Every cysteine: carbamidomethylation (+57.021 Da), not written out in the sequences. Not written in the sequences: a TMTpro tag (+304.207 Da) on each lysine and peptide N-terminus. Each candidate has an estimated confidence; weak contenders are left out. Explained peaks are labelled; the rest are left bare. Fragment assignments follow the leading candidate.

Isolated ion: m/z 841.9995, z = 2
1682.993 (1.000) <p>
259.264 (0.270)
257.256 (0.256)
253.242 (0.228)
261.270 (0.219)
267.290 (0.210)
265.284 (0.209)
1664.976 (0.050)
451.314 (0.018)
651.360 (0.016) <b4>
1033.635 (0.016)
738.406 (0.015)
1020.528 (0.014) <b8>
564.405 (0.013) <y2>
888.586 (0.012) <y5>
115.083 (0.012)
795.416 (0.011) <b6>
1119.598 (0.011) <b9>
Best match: SSTASGPQVLK (confidence 0.90)
Mods: only the fixed ones
Theoretical neutral mass: 1681.9860 Da
Error: -0.9 ppm
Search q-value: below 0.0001
Order taken from the database: S1-A4, S5-G6, P7-Q8, L10-K11

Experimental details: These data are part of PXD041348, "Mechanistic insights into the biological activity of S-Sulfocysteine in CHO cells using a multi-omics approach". The sample was prepared from Cricetulus griseus. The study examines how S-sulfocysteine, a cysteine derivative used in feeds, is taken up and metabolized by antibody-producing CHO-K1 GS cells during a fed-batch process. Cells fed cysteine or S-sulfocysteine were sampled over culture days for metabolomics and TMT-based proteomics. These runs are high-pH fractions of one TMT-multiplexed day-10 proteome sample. The sample: run type: fraction series; strain: CHO-K1 GS; material: cells; extract: tryptic peptides, high pH reversed-phase fraction; fraction: fraction 3. Proteins were subjected to digestion with trypsin. Source instrument: timsTOF Pro.